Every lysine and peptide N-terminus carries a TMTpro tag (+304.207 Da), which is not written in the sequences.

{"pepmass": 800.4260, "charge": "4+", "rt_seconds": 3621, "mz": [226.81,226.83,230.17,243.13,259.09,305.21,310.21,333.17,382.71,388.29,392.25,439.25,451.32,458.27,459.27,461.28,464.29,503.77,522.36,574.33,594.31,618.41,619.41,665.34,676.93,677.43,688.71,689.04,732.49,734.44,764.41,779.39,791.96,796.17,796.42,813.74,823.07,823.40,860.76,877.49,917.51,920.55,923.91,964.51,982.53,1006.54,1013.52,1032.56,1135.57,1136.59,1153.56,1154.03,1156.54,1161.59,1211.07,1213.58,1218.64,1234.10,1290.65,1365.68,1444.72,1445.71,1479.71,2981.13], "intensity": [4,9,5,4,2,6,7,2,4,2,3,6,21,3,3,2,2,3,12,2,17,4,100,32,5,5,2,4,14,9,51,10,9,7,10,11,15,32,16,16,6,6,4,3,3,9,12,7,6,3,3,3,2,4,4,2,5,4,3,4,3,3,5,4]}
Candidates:
1. SSDAVIEETENHDDKGMIPAK 0.99
Formula: C118[13C]21H227N29[15N]6O47S | Share of listed intensity explained: 80% | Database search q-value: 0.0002 | Species: Bdellovibrio bacteriovorus | Order not shown by the fragments: S2-D3, T9-E10
Interpreted peaks: 451.32: y1 | 522.36: y2 | 619.41: y3 | 310.21: y3^2+ | 732.49: y4 | 920.55: y6 | 676.93: y7^2+ | 734.44: y8^2+ | 791.96: y9^2+ | 917.51: y11^2+ | 1032.56: y13^2+ | 688.71: y13^3+ | 1161.59: y15^2+ | 392.25: b1 | 594.31: b3 | 665.34: b4 | 764.41: b5 | 877.49: b6 | 1006.54: b7 | 1135.57: b8 | 1365.68: b10 | 1479.71: b11 | 923.91: b14^2+ | 779.39: b16^3+ | 1234.10: b17^2+ | 823.07: b17^3+ | 1290.65: b18^2+ | 860.76: b18^3+ | 796.17: precursor-17^4+ | 243.13: internal IE | 259.09: internal EE | 305.21: cleaved tag | 677.43: y7^2+ iso1 | 689.04: y13^3+ iso1 | 796.42: precursor-17^4+ iso1 | 823.40: b17^3+ iso1

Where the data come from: Sample species: Bdellovibrio bacteriovorus HD100. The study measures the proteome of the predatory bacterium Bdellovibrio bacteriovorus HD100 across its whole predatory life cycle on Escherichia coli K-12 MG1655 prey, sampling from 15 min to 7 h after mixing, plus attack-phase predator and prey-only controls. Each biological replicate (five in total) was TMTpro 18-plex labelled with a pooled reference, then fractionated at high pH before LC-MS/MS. Recorded for this sample: strain: HD100 and K-12 MG1655; material: cell pellet; genotype: wild type; medium: Ca/HEPES buffer. Digested with trypsin. Mass spectrometer: Orbitrap Fusion Lumos.